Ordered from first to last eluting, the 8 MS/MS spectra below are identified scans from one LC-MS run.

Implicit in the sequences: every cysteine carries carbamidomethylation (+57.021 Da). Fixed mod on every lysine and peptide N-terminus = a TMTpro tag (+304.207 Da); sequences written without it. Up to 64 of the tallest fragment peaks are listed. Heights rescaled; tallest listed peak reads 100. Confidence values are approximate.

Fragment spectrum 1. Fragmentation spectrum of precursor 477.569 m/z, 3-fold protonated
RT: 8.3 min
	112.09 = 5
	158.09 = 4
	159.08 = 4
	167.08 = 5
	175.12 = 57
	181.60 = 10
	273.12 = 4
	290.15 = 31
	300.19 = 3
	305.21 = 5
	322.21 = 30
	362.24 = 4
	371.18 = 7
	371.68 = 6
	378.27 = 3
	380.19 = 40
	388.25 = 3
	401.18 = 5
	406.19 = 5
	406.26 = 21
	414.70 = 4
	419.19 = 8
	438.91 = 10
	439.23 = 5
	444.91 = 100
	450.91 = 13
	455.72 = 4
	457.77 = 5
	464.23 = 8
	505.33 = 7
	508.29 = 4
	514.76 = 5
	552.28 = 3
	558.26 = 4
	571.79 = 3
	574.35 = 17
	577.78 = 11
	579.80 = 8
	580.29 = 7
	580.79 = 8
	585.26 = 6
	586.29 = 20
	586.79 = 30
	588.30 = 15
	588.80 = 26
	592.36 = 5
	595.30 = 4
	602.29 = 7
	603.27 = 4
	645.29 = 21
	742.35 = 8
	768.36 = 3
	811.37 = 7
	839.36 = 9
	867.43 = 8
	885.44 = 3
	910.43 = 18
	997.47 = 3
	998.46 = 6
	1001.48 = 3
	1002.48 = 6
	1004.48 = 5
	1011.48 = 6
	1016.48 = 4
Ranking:
1. TVS(+79.97)PSREDR (0.99)
Bond coverage: 6 of 8 | From protein: Acetyl-CoA carboxylase 2 (Acacb, E9Q4Z2) | Residues: 134-142
What each peak is:
112.09	immonium R-NH3
158.09	y1-NH3
175.12	y1
273.12	y2-NH3
290.15	y2
305.21	intact tag
371.18	y6-H2O++
371.68	y6-NH3++
378.27	a1
380.19	y6++
401.18	y3-H2O
406.26	b1
414.70	y7-H3PO4++
419.19	y3
444.91	p-H3PO4+++
457.77	b6-H3PO4++
464.23	y8-H3PO4++
505.33	b2
558.26	y4-NH3
574.35	b3-H3PO4
579.80	b8-H3PO4++
585.26	PSRED internal
645.29	y5-NH3
742.35	y6-NH3

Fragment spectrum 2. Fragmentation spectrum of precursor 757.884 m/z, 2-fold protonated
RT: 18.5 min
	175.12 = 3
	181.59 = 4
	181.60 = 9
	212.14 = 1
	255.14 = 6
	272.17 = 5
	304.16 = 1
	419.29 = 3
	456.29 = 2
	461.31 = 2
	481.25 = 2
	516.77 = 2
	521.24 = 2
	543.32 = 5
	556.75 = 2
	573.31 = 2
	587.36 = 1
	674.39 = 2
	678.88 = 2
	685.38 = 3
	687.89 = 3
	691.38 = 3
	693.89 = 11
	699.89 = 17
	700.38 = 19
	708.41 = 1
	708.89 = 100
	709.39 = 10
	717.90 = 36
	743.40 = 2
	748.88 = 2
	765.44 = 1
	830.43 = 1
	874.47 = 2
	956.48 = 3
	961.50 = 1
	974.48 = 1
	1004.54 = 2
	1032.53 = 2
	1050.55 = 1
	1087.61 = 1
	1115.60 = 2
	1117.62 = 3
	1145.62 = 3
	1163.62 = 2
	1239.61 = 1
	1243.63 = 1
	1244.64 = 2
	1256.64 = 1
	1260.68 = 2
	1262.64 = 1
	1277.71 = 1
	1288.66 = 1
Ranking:
1. RGS(+79.97)SAESALPR (0.95)
Bond coverage: 7 of 10 | From protein: Striated muscle-specific serine/threonine-protein kinase (Speg, Q62407) | Residues: 2017-2027
What each peak is:
175.12	y1
255.14	y2-NH3
272.17	y2
456.29	y4
461.31	b1
481.25	b7-H3PO4++
516.77	b8-H3PO4++
521.24	b7-H2O++
543.32	y5
556.75	b8-H2O++
573.31	b9-H3PO4++
587.36	b3-H3PO4
674.39	b4-H3PO4
708.89	p-H3PO4++
743.40	y7
748.88	p-H2O++
830.43	y8
874.47	b6-H3PO4
956.48	y10-H3PO4
961.50	b7-H3PO4
1032.53	b8-H3PO4
1145.62	b9-H3PO4

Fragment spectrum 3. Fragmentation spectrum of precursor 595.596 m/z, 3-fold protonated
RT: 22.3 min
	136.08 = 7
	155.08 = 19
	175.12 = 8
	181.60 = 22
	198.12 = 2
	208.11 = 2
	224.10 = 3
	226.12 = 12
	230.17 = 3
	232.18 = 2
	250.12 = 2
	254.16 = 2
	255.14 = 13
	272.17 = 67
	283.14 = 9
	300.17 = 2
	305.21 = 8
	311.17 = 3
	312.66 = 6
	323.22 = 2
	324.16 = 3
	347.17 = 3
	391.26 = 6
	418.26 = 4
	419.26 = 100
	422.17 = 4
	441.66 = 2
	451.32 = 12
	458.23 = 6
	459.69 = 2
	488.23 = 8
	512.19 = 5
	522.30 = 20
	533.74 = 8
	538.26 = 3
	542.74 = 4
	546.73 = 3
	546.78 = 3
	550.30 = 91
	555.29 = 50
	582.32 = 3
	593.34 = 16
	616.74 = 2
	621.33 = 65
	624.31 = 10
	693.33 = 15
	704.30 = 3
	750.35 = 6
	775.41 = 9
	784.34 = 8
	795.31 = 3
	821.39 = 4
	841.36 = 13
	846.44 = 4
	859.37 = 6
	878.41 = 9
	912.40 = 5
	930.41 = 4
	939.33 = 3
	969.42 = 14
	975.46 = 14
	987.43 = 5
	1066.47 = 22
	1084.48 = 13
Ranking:
1. NMAPGAGCS(+79.97)PGEPR (0.99)
Bond coverage: 10 of 13 | From protein: 182 kDa tankyrase-1-binding protein (Tnks1bp1, P58871) | Residues: 1282-1295
What each peak is:
155.08	PG internal
175.12	y1
226.12	APG internal
254.16	y2-H2O
255.14	y2-NH3
272.17	y2
283.14	PGAG internal
305.21	intact tag
312.66	y6-H3PO4++
391.26	a1
419.26	b1
441.66	y7++
458.23	y4
522.30	a2
533.74	y11-H3PO4++
538.26	y5-NH3
550.30	b2
555.29	y5
593.34	a3
621.33	b3
624.31	y6-H3PO4
775.41	b5
784.34	y7-H3PO4
841.36	y8-H3PO4
846.44	b6
912.40	y9-H3PO4
939.33	y8
969.42	y10-H3PO4
1066.47	y11-H3PO4

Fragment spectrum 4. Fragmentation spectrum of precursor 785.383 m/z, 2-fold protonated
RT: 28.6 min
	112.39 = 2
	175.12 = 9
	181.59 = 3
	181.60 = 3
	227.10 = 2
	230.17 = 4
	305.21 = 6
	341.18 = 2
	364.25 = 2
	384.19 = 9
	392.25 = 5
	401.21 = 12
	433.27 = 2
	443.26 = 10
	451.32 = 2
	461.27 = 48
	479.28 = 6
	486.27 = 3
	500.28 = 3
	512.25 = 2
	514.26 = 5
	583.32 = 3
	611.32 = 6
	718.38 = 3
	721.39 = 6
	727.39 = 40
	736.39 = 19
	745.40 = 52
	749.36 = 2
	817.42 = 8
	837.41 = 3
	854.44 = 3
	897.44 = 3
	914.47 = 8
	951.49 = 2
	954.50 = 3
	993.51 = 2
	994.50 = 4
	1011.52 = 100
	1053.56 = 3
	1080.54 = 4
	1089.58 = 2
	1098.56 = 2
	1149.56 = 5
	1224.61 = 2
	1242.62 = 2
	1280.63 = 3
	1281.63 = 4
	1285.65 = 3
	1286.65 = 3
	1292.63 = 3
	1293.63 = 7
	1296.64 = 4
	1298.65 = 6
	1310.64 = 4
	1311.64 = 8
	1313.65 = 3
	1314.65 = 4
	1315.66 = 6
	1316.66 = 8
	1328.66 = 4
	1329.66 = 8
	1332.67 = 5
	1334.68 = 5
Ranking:
1. SS(+79.97)PPPGYVPER (0.95)
Bond coverage: 7 of 10 | From protein: Mitogen-activated protein kinase kinase kinase 3 (Map3k3, Q61084) | Residues: 175-185
What each peak is:
175.12	y1
227.10	PE internal
305.21	intact tag
364.25	a1
384.19	y3-NH3
392.25	b1
401.21	y3
461.27	b2-H3PO4
500.28	y4
512.25	PPPGY internal
514.26	PPGYV internal
611.32	PPPGYV internal
736.39	p-H3PO4++
817.42	y7
897.44	y8-NH3
914.47	y8
993.51	y9-H2O
994.50	y9-NH3
1011.52	y9
1080.54	y10-H3PO4

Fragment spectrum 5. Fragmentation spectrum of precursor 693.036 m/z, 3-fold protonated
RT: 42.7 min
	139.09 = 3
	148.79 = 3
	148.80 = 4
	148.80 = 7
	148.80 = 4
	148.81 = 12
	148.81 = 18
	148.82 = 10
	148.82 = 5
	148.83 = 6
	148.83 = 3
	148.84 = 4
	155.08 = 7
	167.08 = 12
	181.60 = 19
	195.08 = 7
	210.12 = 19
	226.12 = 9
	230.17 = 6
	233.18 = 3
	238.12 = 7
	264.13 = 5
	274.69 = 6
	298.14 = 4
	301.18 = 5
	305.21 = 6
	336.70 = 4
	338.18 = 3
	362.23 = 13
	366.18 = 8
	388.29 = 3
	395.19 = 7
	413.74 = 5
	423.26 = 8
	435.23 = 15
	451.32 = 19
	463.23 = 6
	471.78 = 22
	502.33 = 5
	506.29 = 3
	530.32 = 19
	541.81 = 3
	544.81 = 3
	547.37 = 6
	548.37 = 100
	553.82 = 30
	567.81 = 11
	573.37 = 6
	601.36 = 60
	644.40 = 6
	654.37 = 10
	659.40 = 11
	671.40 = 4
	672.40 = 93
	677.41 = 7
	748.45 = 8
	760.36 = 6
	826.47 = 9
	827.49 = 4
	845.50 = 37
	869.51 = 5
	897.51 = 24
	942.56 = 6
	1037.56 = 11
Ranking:
1. GPAAAPGAAS(+79.97)PPAEPK (0.99)
Bond coverage: 12 of 15 | From protein: Ubiquilin-2 (Ubqln2, Q9QZM0) | Residues: 16-31
What each peak is:
155.08	PG internal
226.12	APG internal
274.69	y2++
298.14	PAE internal
305.21	intact tag
362.23	b1
395.19	PPAE internal
423.26	y5++
451.32	y1
471.78	y6++
502.33	a3
506.29	y7-H3PO4++
530.32	b3
541.81	y8-H3PO4++
548.37	y2
573.37	a4
601.36	b4
644.40	a5
654.37	y11-H3PO4++
659.40	y3-H2O
672.40	b5
677.41	y3
748.45	y4
826.47	b7
827.49	y5-H2O
845.50	y5
869.51	a8
897.51	b8
942.56	y6
1037.56	b10-H3PO4

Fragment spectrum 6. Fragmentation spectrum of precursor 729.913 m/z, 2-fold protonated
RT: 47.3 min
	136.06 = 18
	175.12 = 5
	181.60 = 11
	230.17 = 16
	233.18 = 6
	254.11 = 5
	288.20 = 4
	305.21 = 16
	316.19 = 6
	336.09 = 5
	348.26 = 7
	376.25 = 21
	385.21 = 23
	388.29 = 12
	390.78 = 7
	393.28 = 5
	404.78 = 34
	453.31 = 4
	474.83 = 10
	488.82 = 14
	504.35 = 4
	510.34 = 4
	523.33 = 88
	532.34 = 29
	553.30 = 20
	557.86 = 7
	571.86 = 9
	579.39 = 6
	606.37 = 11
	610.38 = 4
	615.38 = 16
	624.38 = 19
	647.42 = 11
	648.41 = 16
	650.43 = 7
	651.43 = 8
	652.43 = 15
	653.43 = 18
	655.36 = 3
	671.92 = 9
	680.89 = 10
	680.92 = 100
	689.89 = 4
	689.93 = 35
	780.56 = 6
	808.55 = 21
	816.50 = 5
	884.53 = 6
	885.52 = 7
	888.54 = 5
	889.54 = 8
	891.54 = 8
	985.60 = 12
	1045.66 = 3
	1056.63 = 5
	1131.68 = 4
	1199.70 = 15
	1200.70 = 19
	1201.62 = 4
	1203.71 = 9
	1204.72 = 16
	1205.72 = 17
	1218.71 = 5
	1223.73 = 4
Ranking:
1. AKPAS(+79.97)PSL (0.99)
Bond coverage: 4 of 7 | From protein: Protein bicaudal D homolog 2 (Bicd2, Q921C5) | Residues: 813-820
What each peak is:
305.21	intact tag
316.19	y3
336.09	PAS(+79.97) internal
348.26	a1
376.25	b1
385.21	y4-H3PO4
488.82	b4++
523.33	b5-H3PO4++
553.30	y6-H3PO4
571.86	b6-H3PO4++
615.38	b7-H3PO4++
655.36	b7-H2O++
680.92	p-H3PO4++
780.56	a2
808.55	b2
985.60	y7-H3PO4
1045.66	b5-H3PO4

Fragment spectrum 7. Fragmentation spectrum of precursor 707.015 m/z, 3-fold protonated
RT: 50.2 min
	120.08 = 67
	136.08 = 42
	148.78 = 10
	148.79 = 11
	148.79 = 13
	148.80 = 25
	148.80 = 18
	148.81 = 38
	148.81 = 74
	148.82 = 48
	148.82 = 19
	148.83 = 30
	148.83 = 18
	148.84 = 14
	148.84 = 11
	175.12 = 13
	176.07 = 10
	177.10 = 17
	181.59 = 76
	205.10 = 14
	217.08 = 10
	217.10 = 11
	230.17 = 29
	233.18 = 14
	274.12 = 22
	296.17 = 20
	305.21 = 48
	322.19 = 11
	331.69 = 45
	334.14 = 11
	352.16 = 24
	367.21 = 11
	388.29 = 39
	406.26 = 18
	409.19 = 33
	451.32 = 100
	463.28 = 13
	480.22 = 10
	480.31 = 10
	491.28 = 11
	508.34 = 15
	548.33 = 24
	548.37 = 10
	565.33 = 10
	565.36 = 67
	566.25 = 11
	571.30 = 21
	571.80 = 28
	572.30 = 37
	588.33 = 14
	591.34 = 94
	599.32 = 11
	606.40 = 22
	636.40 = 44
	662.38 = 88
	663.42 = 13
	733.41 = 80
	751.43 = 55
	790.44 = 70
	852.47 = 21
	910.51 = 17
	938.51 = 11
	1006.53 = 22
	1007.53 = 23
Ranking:
1. TGQAAGFS(+79.97)YTDANK (0.95)
Bond coverage: 11 of 13 | From protein: Cytochrome c, somatic (Cycs, P62897) | Residues: 41-54
What each peak is:
120.08	immonium F
136.08	immonium Y
177.10	GF-CO internal
205.10	GF internal
217.08	TD internal
305.21	intact tag
367.21	y4-H2O++
406.26	b1
451.32	y1
463.28	b2
548.33	y2-NH3
565.36	y2
591.34	b3
636.40	y3
662.38	b4
733.41	b5
751.43	y4
790.44	b6
852.47	y5
1006.53	b8-H3PO4
1007.53	b8-H3PO4 M+1

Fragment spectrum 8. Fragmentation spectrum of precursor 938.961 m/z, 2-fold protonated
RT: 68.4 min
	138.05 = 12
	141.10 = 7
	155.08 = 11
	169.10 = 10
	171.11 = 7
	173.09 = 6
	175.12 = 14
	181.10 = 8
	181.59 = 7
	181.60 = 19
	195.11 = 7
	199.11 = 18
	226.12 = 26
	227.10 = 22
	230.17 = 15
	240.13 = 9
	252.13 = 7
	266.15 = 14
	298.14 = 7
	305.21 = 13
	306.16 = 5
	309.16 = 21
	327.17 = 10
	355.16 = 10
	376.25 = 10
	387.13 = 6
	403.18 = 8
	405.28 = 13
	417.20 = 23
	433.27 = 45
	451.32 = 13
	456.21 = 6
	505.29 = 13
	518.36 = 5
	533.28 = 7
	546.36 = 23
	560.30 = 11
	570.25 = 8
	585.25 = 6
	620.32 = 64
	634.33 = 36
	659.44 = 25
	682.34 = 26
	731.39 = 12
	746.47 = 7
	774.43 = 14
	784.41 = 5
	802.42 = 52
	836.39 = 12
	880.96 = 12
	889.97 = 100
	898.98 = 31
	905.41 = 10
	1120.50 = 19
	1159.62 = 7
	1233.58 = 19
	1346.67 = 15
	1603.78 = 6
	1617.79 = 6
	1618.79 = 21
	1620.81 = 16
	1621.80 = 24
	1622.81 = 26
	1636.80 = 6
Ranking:
1. QILSQS(+79.97)TDSLNMR (0.98)
Bond coverage: 9 of 12 | From protein: Rho guanine nucleotide exchange factor 2 (Arhgef2, Q60875) | Residues: 169-181
What each peak is:
175.12	y1
305.21	intact tag
306.16	y2
403.18	y3-NH3
405.28	a1
417.20	TDSL internal
433.27	b1
518.36	a2
533.28	y4
546.36	b2
620.32	y5
659.44	b3
746.47	b4
836.39	y7
889.97	p-H3PO4++
905.41	y8-H3PO4
1120.50	y10-H3PO4
1159.62	b8-H3PO4
1233.58	y11-H3PO4
1346.67	y12-H3PO4

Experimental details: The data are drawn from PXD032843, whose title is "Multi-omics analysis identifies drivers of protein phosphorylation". Origin (species): Mus musculus. Cleaved with trypsin. Fragmentation | HCD.